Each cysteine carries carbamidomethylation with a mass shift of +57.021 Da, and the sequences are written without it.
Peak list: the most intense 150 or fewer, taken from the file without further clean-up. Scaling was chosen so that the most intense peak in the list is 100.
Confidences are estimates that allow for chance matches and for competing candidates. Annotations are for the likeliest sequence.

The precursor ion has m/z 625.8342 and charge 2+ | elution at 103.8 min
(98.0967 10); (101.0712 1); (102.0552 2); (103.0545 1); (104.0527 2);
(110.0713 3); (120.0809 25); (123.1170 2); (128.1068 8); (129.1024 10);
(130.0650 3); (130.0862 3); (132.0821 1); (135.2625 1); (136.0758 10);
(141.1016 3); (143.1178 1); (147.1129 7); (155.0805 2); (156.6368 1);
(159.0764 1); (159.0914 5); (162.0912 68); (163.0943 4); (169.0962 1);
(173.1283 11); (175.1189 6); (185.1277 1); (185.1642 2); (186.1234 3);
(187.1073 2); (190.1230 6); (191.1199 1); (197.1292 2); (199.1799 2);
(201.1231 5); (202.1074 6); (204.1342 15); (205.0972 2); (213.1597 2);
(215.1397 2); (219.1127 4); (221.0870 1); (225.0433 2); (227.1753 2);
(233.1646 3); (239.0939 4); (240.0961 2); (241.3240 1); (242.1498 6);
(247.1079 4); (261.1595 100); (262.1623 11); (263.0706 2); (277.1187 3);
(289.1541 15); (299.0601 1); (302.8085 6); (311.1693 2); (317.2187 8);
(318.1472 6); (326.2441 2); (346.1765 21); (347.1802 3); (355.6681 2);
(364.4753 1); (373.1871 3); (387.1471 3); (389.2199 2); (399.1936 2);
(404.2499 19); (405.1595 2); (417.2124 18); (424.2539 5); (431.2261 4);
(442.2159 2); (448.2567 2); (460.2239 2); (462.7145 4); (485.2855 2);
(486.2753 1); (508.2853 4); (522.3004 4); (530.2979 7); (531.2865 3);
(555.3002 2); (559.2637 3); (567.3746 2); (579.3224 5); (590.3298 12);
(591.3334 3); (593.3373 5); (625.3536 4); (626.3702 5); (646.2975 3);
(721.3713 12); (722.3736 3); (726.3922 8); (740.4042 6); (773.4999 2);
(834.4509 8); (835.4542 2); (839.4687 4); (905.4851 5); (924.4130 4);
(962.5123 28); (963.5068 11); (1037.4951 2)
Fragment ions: 147.1129 -> y1 +K | 204.1342 -> y2 +G | 317.2187 -> y3 +L | 404.2499 -> y4 +S | 590.3298 -> y5 +W | 721.3713 -> y6 +M | 834.4509 -> y7 +L | 905.4851 -> y8 +A | 962.5123 -> y9 +G | 289.1541 -> b2 +[Delta:H(2)C(2)]-VY | 346.1765 -> b3 +G | 417.2124 -> b4 +A | 530.2979 -> b5 +L | 129.1024 -> y1-18 | 130.0862 -> y1-17 | 186.1234 -> y2-18 | 187.1073 -> y2-17 | 98.0967 -> a1 | 261.1595 -> a2 | 389.2199 -> a4 | 173.1283 -> internal SL-28 | 185.1277 -> internal AL | 201.1231 -> internal SL | 242.1498 -> internal GAL | 373.1871 -> internal GALM | 387.1471 -> internal MWS-18 | 405.1595 -> internal MWS | 104.0527 -> imm(M) | 136.0758 -> imm(Y) | 159.0914 -> imm(W) | 262.1623 -> a2+i | 347.1802 -> b3+i | 591.3334 -> y5+i | 722.3736 -> y6+i | 835.4542 -> y7+i
Proposed peptide: [Delta:H(2)C(2)]-VYGALMWSLGK
Assignment confidence: very likely, 90%
PTMs: an acetaldehyde adduct on the N-terminus; Theoretical neutral mass: 1249.6529 Da; Precursor mass error: +0.7 ppm; Matched intensity: 55%; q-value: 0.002; Order not fixed by the main ion series: V1-Y2

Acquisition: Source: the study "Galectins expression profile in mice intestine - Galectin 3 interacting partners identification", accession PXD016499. The sample material stems from Mus musculus. Recorded for this sample: strain: C57BL/6; material: jejunum enterocytes. Digestion enzyme: trypsin. The technique used to fragment the peptides was HCD.